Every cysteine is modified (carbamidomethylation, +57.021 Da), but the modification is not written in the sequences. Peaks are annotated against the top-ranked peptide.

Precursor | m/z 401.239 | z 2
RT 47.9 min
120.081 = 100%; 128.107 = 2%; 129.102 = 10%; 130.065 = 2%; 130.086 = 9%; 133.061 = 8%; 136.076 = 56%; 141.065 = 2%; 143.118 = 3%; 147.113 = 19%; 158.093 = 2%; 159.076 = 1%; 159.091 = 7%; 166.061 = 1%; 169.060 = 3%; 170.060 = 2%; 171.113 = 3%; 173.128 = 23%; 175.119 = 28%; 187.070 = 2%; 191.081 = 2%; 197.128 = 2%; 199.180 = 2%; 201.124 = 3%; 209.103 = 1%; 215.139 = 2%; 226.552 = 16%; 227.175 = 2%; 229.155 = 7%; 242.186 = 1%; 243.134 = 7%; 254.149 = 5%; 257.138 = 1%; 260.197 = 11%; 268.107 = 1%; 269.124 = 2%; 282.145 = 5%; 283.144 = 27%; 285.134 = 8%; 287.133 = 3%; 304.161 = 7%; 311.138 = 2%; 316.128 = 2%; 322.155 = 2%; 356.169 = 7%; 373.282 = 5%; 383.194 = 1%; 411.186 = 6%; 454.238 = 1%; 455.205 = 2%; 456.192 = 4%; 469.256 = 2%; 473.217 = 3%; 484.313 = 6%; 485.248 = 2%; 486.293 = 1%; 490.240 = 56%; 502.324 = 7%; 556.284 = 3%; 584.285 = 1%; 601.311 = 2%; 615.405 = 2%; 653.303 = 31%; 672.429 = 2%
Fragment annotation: 147.113 (y1 +K); 260.197 (y2 +I); 373.282 (y3 +I); 502.324 (y4 +E); 615.405 (y5 +L); 672.429 (y6 +G); 187.070 (b2 +EG); 129.102 (y1-18); 130.086 (y1-17); 242.186 (y2-18); 484.313 (y4-18); 169.060 (b2-18); 282.145 (b3-18); 411.186 (b4-18); 159.076 (a2)
Rank 1: EGLEIIK
Confidence in the match: highly likely
Competing matches: nothing close
Modified residues: none
Molecular formula: C36H64N8O12
Calculated mass: 800.4644 Da
Bond coverage: 6 of 6
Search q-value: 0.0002
Protein match: ATPase component of various ABC-type transport systems with duplicated ATPase domain (Ferpe_0405, H9UAK2)
Taxon: Fervidobacterium pennivorans
Order not fixed by the main ion series: none

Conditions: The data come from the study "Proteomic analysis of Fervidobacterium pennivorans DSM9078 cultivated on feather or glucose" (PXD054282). Material from Fervidobacterium pennivorans DSM 9078 was analysed. Experimental condition: strain: DSM 9078; genome: CP003260. Enzymatic digestion was performed using trypsin. The instrument was Orbitrap Exploris 480.